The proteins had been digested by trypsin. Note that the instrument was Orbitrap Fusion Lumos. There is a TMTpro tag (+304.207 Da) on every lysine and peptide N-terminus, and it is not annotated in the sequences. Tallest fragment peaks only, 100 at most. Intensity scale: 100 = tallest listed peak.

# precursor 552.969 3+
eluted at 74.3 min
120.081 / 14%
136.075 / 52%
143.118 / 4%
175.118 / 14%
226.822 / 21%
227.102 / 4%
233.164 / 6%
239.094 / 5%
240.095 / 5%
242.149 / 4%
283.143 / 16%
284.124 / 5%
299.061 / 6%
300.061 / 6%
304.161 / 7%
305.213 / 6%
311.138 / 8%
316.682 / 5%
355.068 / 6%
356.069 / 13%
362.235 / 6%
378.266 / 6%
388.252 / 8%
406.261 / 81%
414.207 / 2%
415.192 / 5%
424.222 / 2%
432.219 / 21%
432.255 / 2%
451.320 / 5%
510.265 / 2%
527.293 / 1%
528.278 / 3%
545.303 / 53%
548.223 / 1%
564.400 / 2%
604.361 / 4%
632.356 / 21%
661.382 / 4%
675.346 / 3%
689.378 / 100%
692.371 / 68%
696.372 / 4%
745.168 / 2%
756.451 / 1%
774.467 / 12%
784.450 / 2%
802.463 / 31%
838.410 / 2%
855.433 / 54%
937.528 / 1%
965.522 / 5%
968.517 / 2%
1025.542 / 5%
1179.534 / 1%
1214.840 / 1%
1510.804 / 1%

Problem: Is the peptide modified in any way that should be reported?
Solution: No, nothing to report.

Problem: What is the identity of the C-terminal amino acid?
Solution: Arginine, symbol R.

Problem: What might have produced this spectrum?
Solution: TPEGIYFLQER
Probability correct: 98%

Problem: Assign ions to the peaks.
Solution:
* 120.08 = Imm-F
* 136.08 = Imm-Y
* 175.12 = y1
* 227.10 = int. PE
* 242.15 = int. LQ
* 283.14 = int. YF-CO
* 284.12 = int. PEG
* 304.16 = y2
* 305.21 = whole tag
* 311.14 = int. YF
* 378.27 = a1
* 406.26 = b1
* 414.21 = y3-H2O
* 415.19 = y3-NH3
* 424.22 = int. IYF
* 432.22 = y3
* 527.29 = y4-H2O
* 528.28 = y4-NH3
* 545.30 = y4
* 604.36 = a3
* 632.36 = b3
* 661.38 = a4
* 675.35 = y5-NH3
* 689.38 = b4
* 692.37 = y5
* 774.47 = a5
* 784.45 = b5-H2O
* 802.46 = b5
* 838.41 = y6-NH3
* 855.43 = y6
* 937.53 = a6
* 965.52 = b6
* 968.52 = y7
* 1025.54 = y8

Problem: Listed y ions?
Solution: y1, y2, y3, y4, y5, y6, y7 and y8.